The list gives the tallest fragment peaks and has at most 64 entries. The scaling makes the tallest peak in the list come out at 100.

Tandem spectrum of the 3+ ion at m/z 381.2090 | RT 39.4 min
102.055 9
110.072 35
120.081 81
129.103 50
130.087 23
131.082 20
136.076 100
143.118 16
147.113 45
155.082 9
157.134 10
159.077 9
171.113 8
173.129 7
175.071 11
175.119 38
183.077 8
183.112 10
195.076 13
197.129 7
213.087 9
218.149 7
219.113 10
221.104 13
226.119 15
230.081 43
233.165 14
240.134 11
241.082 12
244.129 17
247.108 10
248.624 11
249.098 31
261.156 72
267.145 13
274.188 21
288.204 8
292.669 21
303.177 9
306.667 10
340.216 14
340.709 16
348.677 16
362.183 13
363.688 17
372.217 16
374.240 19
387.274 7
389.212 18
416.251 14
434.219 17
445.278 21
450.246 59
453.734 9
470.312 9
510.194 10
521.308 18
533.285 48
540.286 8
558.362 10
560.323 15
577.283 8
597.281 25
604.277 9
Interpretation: [-17.0265]-QHILHNPTAK
Confidence: very high, 99%
Also possible: none
PTMs: cyclisation to pyroglutamate on the N-terminus
Theoretical neutral mass: 1140.6040 Da
Precursor mass error: +1.0 ppm
Backbone bonds with an ion: 6 of 9
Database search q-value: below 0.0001
Precursor neutral mass: 1140.605 Da
Marked peaks: 110.072: H immonium | 129.103: y1-H2O | 130.087: y1-NH3 | 147.113: y1 | 218.149: y2 | 221.104: a2 | 249.098: b2 | 306.667: b5++ | 362.183: b3 | 363.688: b6++ | 416.251: y4 | 453.734: b8-H2O++

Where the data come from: The peptides come from proteins digested with trypsin. Fragmentation type: HCD.